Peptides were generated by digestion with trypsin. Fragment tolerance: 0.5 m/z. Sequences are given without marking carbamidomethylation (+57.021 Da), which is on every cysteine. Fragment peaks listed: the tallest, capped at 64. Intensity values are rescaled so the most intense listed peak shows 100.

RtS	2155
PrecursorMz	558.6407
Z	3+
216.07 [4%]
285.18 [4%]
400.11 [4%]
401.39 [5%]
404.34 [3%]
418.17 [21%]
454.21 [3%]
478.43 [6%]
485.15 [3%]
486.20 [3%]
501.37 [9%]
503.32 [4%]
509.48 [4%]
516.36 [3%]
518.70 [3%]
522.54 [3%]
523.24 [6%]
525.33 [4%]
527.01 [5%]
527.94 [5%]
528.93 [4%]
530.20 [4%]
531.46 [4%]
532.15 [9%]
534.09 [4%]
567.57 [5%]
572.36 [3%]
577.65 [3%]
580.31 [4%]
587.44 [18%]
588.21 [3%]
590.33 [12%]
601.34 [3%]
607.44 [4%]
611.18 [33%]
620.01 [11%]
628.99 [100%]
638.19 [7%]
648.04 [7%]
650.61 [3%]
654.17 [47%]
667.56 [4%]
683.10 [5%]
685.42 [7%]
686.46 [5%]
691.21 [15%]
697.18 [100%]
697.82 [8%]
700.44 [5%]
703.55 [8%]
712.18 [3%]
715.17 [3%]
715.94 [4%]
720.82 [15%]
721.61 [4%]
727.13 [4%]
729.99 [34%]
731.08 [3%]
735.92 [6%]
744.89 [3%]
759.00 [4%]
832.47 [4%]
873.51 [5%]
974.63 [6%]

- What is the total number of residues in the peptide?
  Residues: 17.

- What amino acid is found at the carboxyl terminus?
  K (lysine).

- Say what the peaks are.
  y13^2 = 628.99, y15^2 = 729.99, b4 = 418.17, y15-H2O^2 = 720.82, y6 = 590.33, y13-H2O^2 = 620.01, y7 = 703.55, y7-H2O = 685.42, b15^2 = 735.92, y10 = 974.63, y9 = 873.51, b7 = 700.44, b2 = 216.07, b3-H2O = 285.18, y12^2 = 580.31, y5 = 503.32, y4 = 404.34

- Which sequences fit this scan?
  SKSDPGKTGLLSVAEGK
Assignment confidence: confident

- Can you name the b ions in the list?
  b2, b4, b7 and b15.

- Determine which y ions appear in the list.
  y4, y5, y6, y7, y9, y10, y12, y13 and y15.

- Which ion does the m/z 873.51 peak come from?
  Identity of m/z 873.51: y9 - the last 9 residues (GLLSVAEGK), charge 1+.

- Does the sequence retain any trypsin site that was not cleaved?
  The count is 2, after K2 and K7.